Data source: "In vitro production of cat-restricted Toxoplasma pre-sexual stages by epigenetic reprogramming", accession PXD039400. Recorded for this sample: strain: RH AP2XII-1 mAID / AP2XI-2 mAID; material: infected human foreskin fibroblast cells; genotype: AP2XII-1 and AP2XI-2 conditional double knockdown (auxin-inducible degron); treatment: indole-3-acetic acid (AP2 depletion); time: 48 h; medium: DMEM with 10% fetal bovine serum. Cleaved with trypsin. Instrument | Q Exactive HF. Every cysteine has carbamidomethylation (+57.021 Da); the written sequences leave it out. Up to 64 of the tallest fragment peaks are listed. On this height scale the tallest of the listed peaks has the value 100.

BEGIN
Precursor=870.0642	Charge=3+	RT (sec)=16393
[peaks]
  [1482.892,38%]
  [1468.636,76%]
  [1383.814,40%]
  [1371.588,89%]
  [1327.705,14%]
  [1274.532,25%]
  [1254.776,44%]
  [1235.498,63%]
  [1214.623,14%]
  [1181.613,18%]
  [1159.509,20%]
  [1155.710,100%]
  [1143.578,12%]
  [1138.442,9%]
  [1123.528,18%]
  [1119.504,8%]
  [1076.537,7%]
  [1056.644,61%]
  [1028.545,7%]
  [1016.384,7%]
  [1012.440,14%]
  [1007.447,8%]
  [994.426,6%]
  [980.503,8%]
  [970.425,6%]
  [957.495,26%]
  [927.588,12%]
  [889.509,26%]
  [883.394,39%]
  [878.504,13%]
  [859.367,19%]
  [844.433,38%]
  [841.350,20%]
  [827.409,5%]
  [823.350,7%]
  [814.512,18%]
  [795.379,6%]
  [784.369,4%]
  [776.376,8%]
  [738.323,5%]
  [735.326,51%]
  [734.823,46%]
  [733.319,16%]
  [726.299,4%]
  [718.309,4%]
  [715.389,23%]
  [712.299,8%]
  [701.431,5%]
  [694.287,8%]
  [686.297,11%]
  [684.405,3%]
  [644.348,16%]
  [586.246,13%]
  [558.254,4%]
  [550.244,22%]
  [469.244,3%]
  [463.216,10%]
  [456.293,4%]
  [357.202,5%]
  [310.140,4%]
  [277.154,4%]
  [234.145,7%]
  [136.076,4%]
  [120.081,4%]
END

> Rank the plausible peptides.
ATYQTM[+15.9949]FPIAPPDFEFWSGGDSK [99%]

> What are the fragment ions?
y2 +SK	234.145
y5 +GGD	463.216
y6 +S	550.244
y8 +FW	883.394
y9 +E	1012.440
y10 +F	1159.509
y11 +D	1274.532
y12 +P	1371.588
y12++	686.297
y13 +P	1468.636
y13++	734.823
b6	712.299
b7 +F	859.367
y7-H2O	718.309
y9-H2O	994.426
b6-H2O	694.287
b7-H2O	841.350
b10-CH4SO	1076.537
PPD internal	310.140
PPDFEF internal	733.319
Imm-F	120.081
Imm-Y	136.076
y13++ 13C	735.326

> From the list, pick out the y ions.
y2, y5, y6, y8, y9, y10, y11, y12 and y13.

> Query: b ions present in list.
b6 and b7.

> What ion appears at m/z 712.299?
m/z 712.299 is due to b6, that is, the first 6 residues (ATYQTM), charge 1+.